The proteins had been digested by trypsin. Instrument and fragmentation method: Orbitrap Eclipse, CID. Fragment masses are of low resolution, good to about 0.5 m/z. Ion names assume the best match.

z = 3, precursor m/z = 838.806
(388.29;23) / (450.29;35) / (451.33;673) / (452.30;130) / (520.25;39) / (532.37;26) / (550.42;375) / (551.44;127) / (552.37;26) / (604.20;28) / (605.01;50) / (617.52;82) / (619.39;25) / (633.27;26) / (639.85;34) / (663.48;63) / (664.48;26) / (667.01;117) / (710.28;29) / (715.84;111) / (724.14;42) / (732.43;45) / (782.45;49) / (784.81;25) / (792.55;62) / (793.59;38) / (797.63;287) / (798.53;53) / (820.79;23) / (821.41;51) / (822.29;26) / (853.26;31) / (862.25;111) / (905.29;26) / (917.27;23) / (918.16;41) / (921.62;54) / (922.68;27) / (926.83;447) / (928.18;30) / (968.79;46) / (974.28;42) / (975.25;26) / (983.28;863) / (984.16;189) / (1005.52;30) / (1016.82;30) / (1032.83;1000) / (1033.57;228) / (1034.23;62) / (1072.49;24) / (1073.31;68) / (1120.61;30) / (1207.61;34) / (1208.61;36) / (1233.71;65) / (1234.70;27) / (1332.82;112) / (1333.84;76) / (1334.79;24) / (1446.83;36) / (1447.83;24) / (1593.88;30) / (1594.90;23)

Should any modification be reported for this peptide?
Yes, modified as follows: a TMTpro tag on the N-terminus and a TMTpro tag on K16.

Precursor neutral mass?
2513.396 Da, i.e. (m/z − 1.00728) × 3.

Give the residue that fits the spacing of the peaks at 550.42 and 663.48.
The match is leucine or isoleucine (L/I): gap 113.06, residue mass 113.08.

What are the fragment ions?
451.33	y1+
550.42	y2+
663.48	y3+
792.55	y4+
921.62	y5+
1005.52	b6+
1120.61	b7+
1233.71	b8+
617.52	b8++
1332.82	b9+
667.01	b9++
1446.83	b10+
1593.88	b11+
797.63	b11++
862.25	b12++
926.83	b13++
983.28	b14++
1032.83	b15++
532.37	y2-H2O+
664.48	y3+ 13C
793.59	y4+ 13C
922.68	y5+ 13C
1234.70	b8+ 13C
1333.84	b9+ 13C
1447.83	b10+ 13C
1594.90	b11+ 13C

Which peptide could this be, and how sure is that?
1. [TMTpro]-FVPDLEDIVNFEELVK[TMTpro]: almost certain

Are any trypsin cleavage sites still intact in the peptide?
No, none.

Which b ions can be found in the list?
b6, b7, b8, b9, b10, b11, b12, b13, b14 and b15.

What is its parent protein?
WASH complex subunit 4 (WASHC4, Q2M389), residues 943 to 958.

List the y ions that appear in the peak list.
y1, y2, y3, y4 and y5.